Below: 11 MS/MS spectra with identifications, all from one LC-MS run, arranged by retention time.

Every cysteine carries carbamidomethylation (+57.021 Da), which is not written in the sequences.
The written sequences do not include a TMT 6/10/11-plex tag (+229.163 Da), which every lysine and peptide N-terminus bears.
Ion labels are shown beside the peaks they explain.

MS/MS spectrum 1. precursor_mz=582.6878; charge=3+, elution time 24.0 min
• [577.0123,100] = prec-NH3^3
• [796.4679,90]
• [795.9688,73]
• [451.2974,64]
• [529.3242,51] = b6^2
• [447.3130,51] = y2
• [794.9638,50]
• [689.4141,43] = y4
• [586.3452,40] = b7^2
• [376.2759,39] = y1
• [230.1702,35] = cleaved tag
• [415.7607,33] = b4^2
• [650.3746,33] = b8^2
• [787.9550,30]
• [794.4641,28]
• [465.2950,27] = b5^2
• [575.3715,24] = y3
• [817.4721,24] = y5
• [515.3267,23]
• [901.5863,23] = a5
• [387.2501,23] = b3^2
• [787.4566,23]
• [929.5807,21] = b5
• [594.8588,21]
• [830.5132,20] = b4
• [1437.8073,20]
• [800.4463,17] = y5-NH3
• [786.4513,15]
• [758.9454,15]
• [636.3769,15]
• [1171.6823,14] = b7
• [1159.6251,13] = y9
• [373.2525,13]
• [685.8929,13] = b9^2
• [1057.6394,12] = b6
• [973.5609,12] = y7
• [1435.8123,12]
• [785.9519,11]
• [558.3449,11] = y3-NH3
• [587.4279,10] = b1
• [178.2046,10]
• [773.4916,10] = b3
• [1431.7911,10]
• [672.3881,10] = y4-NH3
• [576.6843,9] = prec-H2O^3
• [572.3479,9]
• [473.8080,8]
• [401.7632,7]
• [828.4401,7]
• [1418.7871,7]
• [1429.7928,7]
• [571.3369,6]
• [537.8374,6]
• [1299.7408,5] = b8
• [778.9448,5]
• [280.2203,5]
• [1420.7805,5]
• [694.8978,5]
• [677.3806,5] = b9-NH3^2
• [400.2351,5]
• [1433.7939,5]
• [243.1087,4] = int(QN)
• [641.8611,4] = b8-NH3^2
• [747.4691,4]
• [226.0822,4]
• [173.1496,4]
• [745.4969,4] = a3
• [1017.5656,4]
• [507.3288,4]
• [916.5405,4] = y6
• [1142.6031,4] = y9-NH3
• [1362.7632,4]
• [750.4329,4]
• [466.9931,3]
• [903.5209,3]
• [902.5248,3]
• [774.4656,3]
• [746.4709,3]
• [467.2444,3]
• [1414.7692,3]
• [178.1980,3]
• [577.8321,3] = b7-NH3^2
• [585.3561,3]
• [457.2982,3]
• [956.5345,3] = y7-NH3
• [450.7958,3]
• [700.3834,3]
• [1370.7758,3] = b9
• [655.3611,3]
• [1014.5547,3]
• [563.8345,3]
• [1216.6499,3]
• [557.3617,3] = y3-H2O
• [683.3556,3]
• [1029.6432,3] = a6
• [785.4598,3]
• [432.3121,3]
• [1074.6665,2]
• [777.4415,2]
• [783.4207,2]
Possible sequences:
1. KGEGVQNQAK - near certain
Monoisotopic mass: 1745.0404 Da
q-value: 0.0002

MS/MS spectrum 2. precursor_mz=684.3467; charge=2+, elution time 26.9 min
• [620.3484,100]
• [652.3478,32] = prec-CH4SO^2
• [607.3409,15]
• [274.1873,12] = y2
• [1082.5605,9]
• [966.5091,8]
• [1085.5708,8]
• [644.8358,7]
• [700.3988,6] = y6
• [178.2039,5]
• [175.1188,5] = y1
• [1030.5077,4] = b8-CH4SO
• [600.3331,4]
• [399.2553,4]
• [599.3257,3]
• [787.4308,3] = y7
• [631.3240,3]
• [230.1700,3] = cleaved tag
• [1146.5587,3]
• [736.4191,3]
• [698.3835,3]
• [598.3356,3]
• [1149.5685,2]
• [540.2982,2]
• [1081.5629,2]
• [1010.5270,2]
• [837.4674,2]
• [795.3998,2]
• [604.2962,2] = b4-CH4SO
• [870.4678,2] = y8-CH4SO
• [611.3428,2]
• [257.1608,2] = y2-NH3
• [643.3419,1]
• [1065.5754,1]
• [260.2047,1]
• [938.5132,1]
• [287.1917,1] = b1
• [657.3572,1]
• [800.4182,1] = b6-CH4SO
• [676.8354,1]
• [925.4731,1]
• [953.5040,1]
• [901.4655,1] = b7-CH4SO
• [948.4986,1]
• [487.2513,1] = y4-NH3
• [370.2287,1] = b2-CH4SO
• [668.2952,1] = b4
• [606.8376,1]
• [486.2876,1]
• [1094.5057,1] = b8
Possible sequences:
1. GM[+15.9949]M[+15.9949]SPVTEVR - very likely
Monoisotopic mass: 1366.6788 Da
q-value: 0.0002

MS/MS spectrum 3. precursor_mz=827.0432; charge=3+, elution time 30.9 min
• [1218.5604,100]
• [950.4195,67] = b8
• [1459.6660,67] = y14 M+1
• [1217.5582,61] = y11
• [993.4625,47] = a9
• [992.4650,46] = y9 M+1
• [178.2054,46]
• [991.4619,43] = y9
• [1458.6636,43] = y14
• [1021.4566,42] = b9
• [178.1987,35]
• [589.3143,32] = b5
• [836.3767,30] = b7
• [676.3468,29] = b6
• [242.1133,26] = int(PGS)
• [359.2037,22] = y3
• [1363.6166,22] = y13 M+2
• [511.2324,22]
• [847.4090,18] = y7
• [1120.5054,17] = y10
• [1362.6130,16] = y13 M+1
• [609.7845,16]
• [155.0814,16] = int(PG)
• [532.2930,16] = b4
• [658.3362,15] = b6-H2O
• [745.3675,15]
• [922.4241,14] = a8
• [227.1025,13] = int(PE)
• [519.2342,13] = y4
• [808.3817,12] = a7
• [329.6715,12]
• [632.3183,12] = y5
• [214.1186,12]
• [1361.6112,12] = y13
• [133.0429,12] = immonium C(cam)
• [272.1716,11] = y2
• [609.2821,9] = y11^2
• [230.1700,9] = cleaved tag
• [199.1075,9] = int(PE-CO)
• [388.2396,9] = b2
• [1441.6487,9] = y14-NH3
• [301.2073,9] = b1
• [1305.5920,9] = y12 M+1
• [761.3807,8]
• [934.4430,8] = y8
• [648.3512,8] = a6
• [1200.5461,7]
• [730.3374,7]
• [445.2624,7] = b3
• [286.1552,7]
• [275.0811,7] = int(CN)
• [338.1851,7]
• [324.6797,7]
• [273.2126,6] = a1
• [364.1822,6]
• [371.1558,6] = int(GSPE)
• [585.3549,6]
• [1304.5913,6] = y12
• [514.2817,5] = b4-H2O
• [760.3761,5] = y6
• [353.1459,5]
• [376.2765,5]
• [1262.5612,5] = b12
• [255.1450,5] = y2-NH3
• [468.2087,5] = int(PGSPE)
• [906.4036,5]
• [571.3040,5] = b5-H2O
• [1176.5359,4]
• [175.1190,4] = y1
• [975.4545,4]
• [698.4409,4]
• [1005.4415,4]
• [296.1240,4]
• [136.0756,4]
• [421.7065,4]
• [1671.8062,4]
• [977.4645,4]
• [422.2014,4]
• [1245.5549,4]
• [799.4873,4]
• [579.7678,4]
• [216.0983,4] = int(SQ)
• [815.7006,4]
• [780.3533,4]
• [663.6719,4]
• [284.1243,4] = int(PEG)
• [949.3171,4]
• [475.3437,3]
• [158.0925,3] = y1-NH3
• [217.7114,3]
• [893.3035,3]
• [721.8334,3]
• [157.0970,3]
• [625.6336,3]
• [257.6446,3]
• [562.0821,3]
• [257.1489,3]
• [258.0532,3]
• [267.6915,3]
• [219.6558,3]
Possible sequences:
1. ASGSGSCNAPGSPEGSSQLCSPR - near certain
Monoisotopic mass: 2478.1066 Da
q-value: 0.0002

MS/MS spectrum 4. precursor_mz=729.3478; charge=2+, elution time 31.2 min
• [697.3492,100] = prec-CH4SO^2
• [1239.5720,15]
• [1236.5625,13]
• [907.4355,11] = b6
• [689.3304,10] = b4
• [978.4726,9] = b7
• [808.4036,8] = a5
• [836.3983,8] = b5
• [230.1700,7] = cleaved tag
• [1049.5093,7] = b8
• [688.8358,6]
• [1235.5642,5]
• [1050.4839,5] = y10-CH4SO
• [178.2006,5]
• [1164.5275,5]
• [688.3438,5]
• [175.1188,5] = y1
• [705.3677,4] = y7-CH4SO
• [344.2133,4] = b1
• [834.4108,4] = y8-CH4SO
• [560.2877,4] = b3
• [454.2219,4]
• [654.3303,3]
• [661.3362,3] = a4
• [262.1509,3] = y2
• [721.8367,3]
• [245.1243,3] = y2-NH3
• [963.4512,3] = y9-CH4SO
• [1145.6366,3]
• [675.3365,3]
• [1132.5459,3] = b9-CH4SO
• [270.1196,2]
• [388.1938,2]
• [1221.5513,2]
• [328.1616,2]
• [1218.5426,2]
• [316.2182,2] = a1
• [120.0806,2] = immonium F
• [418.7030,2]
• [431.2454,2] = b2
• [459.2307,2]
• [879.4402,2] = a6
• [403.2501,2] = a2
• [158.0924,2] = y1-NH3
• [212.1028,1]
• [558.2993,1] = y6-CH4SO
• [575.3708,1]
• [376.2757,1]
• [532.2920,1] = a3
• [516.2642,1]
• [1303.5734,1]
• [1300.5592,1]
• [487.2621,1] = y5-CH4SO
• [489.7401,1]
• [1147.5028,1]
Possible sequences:
1. NSEEFAAAM[+15.9949]SR - near certain
Monoisotopic mass: 1456.6819 Da
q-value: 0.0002

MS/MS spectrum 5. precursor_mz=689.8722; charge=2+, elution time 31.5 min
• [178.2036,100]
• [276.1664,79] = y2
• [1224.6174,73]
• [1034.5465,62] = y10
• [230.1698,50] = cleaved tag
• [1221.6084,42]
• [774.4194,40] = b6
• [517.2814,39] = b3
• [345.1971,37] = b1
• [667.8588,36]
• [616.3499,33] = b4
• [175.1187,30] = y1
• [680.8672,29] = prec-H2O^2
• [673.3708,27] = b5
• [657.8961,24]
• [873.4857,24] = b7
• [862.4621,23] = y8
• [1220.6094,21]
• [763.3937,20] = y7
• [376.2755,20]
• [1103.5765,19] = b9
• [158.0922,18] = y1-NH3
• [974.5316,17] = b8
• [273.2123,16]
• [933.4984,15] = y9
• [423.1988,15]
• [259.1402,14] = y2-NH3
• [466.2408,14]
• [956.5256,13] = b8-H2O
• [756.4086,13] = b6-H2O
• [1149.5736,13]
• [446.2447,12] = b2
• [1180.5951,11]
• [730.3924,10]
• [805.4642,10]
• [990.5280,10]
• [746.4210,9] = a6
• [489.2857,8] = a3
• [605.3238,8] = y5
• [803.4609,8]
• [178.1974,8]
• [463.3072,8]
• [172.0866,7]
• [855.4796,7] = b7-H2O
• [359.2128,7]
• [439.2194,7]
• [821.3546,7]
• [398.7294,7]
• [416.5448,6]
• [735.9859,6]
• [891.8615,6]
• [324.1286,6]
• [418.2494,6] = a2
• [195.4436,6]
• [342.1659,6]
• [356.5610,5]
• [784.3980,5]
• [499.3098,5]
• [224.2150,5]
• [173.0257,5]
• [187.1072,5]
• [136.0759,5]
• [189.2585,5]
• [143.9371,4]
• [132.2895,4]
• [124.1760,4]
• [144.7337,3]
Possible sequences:
1. DTAVGTVTETR - near certain
Monoisotopic mass: 1377.7303 Da
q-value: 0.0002

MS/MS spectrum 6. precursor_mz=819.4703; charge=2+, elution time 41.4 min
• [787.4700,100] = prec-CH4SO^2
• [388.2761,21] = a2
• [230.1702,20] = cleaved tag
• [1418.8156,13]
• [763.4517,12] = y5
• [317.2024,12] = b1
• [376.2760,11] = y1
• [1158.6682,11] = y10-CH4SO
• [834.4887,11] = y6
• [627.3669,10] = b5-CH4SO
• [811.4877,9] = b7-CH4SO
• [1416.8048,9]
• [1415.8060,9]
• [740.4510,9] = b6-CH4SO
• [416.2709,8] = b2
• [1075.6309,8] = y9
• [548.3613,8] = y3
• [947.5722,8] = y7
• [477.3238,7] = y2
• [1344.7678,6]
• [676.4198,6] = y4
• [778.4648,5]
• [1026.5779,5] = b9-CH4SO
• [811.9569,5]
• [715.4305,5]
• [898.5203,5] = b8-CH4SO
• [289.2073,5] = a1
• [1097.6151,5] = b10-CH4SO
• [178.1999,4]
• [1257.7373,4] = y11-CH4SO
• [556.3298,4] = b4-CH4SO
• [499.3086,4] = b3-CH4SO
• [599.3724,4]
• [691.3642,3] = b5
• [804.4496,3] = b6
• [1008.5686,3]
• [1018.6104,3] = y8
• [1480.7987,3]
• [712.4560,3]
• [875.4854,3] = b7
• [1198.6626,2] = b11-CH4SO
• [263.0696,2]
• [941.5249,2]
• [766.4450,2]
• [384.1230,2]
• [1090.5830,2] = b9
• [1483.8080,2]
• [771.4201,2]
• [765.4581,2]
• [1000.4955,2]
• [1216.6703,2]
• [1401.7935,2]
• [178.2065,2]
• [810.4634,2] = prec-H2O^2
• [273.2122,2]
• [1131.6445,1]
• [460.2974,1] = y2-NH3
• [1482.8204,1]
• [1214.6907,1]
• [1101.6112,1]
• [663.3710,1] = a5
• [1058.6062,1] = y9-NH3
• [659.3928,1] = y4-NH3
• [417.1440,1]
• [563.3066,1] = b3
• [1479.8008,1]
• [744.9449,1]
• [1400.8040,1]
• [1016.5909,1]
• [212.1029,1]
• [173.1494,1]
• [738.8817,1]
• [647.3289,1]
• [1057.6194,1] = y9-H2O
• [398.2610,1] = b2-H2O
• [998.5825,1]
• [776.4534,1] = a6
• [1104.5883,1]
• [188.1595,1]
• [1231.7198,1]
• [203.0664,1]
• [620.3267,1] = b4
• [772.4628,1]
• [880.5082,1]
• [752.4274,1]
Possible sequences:
1. SVM[+15.9949]GALASQATK - near certain
Monoisotopic mass: 1636.9224 Da
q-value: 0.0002

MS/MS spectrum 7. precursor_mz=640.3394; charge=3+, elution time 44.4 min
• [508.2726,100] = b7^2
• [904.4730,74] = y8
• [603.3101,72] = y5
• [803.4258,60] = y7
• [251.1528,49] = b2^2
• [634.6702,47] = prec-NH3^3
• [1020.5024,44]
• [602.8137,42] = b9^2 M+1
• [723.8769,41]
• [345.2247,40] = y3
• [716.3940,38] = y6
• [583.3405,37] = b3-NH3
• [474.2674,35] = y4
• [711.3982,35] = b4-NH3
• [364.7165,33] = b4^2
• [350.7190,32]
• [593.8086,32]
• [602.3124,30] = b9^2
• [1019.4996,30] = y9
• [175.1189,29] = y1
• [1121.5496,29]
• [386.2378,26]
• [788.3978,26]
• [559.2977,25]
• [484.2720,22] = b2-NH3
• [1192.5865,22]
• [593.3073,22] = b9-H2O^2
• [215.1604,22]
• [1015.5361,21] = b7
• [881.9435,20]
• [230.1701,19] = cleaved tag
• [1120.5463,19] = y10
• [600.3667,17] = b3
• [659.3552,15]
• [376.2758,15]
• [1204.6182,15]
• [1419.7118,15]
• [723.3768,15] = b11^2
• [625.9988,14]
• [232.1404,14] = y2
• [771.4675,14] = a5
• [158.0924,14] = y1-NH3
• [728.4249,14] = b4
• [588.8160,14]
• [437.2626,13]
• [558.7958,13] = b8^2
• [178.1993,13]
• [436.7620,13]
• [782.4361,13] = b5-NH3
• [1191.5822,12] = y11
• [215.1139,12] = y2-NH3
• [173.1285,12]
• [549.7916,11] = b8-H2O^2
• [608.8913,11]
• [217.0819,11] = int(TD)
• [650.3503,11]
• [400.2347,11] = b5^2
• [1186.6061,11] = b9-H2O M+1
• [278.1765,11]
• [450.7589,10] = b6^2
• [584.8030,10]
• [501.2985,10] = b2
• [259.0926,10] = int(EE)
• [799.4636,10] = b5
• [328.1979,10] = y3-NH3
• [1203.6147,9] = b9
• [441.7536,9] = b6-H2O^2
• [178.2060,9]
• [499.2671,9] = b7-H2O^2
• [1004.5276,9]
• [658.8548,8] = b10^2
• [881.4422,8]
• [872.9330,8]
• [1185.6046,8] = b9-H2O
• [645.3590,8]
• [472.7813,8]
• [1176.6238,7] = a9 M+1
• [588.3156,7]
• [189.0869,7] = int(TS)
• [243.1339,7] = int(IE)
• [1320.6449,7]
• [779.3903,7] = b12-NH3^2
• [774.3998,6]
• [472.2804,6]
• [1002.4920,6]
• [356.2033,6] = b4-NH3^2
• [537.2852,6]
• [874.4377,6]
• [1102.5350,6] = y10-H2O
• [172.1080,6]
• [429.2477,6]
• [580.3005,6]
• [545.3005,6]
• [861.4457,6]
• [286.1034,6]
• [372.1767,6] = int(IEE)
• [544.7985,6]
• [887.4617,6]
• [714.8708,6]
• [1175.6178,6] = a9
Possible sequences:
1. RDVQATDTSIEELGR - near certain
Monoisotopic mass: 1917.9959 Da
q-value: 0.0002

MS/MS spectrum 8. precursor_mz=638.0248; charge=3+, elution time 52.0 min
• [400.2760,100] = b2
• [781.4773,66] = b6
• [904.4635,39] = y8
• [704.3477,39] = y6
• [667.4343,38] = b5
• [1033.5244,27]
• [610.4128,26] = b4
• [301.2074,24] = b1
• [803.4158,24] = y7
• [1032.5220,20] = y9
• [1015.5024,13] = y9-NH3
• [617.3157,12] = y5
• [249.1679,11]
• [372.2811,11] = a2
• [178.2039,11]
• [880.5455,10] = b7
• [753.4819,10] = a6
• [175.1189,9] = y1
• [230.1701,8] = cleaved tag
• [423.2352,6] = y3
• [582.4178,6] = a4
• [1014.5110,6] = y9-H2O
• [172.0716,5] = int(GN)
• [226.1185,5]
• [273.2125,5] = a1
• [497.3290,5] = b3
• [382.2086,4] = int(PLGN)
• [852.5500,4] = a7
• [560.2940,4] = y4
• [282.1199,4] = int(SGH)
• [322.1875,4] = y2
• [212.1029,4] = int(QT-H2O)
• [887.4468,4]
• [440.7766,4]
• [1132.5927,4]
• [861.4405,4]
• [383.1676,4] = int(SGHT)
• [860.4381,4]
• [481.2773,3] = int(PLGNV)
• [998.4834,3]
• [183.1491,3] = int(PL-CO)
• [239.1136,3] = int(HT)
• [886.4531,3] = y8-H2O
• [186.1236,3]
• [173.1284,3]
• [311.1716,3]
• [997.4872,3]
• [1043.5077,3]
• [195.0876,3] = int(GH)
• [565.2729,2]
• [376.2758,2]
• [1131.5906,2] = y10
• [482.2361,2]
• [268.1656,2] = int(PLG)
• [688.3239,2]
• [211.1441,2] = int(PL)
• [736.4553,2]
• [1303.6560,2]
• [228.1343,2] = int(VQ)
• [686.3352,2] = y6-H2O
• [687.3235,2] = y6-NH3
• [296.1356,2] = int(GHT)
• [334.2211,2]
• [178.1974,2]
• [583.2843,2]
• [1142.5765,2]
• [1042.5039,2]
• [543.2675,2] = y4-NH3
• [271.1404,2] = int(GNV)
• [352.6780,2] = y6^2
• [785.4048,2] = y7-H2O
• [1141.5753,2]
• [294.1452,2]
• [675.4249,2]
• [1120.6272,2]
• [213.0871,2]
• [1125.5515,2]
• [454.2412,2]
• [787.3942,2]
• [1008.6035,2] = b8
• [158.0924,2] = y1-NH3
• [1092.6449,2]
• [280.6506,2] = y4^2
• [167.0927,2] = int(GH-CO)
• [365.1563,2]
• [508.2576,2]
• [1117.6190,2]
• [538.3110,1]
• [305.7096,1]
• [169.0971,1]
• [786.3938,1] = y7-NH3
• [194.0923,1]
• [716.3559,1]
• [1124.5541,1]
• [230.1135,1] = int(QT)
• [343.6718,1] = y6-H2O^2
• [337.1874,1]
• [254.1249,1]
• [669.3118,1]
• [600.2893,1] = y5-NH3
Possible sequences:
1. AVPLGNVQTVSGHTFR - near certain
Monoisotopic mass: 1911.0529 Da
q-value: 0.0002

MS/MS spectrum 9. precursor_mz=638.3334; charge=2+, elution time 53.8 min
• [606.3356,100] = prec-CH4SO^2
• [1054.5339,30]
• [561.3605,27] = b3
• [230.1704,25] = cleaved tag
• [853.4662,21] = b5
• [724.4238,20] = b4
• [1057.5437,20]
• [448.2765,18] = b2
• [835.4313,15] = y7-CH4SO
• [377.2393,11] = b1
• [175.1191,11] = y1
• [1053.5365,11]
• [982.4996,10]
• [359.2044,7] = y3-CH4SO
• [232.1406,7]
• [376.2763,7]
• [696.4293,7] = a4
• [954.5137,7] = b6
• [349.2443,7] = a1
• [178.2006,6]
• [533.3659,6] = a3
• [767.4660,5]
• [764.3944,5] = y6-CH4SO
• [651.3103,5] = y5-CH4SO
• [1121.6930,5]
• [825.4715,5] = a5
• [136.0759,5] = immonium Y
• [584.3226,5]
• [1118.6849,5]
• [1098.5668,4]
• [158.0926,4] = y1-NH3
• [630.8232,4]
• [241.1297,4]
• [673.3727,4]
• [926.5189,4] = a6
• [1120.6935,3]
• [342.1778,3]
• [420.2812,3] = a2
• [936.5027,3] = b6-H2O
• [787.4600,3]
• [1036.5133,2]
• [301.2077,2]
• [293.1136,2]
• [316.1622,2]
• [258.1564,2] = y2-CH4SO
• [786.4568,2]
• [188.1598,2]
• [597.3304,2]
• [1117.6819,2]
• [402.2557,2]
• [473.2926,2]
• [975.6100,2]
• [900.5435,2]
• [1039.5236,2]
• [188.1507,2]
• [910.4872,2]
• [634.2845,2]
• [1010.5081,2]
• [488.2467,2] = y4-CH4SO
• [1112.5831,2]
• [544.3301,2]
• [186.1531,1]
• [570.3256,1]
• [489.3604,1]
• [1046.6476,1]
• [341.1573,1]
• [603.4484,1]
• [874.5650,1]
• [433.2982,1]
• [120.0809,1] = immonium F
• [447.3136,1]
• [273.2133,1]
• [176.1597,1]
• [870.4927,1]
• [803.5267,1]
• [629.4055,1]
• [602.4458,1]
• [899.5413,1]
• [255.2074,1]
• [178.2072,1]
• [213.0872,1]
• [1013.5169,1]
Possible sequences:
1. FAIYETM[+15.9949]R - near certain
Monoisotopic mass: 1274.6532 Da
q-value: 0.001

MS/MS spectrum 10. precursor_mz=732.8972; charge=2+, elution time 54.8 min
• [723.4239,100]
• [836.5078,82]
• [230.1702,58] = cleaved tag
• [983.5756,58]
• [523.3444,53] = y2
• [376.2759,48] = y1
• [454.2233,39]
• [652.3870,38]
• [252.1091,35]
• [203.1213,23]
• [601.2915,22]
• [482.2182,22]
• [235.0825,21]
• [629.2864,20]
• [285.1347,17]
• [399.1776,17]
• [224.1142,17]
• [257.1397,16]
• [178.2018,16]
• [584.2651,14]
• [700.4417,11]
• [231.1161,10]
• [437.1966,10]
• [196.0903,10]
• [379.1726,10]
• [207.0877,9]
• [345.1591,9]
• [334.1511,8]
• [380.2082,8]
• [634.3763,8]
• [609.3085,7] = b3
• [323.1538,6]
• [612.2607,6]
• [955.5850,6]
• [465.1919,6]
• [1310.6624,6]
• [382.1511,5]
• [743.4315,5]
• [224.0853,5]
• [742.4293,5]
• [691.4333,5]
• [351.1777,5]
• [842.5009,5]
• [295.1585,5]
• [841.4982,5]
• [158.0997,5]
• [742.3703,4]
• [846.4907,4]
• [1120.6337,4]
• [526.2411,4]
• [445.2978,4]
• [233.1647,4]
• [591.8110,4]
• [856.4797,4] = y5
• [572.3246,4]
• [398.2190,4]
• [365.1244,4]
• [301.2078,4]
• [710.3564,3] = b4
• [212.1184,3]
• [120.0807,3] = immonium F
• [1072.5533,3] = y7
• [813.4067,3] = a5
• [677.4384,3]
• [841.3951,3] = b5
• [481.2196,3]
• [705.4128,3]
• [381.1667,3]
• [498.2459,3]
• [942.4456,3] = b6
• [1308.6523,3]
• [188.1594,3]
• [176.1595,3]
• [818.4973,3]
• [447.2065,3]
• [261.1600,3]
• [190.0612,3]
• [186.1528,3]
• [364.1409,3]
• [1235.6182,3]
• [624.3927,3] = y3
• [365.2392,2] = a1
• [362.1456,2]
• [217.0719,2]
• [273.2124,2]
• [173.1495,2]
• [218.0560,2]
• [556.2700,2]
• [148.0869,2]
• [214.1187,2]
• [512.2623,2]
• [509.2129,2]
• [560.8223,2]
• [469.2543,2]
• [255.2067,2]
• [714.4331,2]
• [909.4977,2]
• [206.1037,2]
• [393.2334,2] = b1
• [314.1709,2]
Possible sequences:
1. YTDTMTFK - very likely
Monoisotopic mass: 1463.7736 Da
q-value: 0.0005

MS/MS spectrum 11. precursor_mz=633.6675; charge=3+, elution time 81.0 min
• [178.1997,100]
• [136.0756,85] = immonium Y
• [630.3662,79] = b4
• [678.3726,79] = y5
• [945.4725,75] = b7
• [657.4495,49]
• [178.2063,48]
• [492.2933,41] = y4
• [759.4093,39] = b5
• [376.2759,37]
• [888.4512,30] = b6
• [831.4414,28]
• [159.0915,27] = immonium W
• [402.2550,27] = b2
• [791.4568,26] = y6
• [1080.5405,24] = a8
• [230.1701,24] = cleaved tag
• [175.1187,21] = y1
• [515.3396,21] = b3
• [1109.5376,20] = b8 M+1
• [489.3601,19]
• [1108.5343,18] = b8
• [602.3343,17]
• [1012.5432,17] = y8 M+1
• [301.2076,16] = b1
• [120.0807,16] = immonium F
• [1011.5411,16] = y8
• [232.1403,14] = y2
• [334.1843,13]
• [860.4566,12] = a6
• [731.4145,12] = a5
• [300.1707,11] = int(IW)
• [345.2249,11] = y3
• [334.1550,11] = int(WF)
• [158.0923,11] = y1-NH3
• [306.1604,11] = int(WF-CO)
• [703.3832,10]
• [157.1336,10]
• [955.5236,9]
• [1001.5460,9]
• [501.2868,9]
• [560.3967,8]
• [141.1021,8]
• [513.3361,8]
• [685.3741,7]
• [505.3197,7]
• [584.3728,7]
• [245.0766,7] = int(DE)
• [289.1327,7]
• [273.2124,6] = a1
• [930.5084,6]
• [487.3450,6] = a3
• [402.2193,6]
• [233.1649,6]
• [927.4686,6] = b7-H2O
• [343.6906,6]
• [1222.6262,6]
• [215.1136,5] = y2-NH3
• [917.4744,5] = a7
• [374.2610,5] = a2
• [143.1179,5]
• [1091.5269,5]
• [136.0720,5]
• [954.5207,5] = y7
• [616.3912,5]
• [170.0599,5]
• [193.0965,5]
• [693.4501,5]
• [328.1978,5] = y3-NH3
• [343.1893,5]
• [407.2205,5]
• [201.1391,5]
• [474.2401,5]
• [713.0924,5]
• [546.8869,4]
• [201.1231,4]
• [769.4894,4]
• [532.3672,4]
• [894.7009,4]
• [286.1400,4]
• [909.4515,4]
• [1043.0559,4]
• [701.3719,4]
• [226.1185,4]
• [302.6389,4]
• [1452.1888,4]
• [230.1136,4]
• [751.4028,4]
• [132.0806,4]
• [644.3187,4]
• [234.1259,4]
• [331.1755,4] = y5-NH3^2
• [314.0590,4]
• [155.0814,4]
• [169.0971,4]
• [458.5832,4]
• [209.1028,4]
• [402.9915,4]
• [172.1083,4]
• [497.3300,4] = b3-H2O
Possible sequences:
1. ATIDEEGYIWFLGR - near certain
Monoisotopic mass: 1897.9777 Da
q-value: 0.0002

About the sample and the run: The material is from Mus musculus. Sample details: run type: fraction series; material: liver; genotype: Hlcs floxed; time: 24 h fasted; tmt mix: eGFP-injected control and iCre-injected Hlcs liver knockout; fraction: 6. Digestion: trypsin. Acquired on Orbitrap Fusion Lumos with HCD.